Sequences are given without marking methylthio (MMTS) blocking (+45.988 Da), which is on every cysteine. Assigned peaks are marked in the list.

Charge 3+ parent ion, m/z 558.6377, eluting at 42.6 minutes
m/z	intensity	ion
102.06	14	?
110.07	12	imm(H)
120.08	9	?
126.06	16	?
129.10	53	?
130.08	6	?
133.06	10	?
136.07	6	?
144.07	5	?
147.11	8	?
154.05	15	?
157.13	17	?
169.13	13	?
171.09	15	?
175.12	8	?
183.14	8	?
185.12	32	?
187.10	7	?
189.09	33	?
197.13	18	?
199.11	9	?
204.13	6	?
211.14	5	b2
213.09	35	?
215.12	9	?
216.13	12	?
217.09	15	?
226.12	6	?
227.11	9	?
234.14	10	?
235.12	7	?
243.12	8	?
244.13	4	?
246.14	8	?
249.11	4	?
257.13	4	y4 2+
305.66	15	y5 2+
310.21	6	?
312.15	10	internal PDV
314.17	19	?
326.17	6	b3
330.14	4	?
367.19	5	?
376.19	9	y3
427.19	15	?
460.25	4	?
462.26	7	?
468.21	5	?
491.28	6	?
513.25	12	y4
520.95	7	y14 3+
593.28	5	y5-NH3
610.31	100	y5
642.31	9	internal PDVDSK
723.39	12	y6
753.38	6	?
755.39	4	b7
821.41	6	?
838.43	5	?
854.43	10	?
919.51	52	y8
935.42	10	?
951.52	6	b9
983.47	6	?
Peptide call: IPDVDSKPVIPHNSR
Chance of being right: 0.99
Could also be: none found
Modifications: none
Elemental formula: C73H120N22O23
Theoretical neutral mass: 1672.8897 Da
Matched intensity: 33%
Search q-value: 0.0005
Precursor neutral mass: 1672.891 Da

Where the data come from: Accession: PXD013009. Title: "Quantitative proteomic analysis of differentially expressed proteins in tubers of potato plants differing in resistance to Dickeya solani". Origin (species): Solanum tuberosum. Sample conditions: material: tuber tissue. enzyme=trypsin. Recorded on Q Exactive.